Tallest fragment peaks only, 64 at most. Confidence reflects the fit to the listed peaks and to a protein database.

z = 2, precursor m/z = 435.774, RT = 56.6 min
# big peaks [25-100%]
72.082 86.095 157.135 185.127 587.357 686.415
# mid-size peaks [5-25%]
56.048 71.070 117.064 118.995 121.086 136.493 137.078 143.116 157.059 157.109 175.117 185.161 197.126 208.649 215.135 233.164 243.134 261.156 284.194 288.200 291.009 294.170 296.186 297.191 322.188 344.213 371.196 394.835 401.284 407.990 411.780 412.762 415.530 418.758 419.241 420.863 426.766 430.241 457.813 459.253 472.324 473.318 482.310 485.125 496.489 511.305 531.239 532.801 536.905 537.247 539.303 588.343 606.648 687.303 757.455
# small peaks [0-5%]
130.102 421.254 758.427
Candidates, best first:
- LAVDAILR (99%)
Chemical formula: C39H71N11O11
Calculated mass: 869.5335 Da
Protein match: Ubiquitin carboxyl-terminal hydrolase (L484_006614, W9SJP3)
Protein positions: 89-96
Measured neutral mass: 869.533 Da
Annotated peaks: b2 = 185.127; y6 = 686.415; L/I immonium = 86.095; y5 = 587.357; a2 = 157.135; V immonium = 72.082; y7 = 757.455; y2 = 288.200; b3 = 284.194; y1 = 175.117; y4 = 472.324; precursor-H2O²⁺ = 426.766; y3 = 401.284; y1-H2O = 157.109

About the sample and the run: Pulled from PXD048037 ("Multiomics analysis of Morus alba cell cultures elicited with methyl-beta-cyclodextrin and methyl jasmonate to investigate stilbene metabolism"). Organism: Morus alba. Proteins were digested with trypsin. Precursors were fragmented using CID; instrument: 6550 iFunnel Q-TOF LC/MS.